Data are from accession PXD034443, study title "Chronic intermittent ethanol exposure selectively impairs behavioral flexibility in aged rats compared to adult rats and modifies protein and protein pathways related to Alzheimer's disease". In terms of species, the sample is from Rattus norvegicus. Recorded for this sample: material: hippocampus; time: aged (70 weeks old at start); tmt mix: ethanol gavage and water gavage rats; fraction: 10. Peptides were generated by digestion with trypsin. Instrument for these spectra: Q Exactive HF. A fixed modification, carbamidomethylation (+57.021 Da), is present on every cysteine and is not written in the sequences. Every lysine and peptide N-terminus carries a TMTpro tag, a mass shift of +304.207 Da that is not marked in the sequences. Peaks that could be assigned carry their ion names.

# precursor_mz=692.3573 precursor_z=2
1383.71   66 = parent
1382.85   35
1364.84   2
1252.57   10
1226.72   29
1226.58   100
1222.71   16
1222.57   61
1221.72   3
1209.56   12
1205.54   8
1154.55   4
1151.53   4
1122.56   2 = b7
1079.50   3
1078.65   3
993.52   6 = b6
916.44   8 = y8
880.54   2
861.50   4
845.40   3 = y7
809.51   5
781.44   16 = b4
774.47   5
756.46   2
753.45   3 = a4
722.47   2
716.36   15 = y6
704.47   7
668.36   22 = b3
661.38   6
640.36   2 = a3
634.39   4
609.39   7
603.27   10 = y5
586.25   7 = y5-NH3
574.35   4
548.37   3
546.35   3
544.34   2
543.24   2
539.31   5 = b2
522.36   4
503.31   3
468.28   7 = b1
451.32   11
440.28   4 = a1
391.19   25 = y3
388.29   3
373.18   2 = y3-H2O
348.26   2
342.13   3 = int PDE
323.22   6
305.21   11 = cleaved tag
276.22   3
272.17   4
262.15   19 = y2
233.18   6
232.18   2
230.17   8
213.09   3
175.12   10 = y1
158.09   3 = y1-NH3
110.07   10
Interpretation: YAEIPDESR (99%)
PTMs: only the fixed ones
Calculated mass: 1382.7002 Da
Error: -0.1 ppm
Explained intensity: 37%
Protein: Dedicator of cytokinesis 11 (Dock11, A0A0G2JV16)
Residues: 1013-1021
Measured neutral mass: 1382.700 Da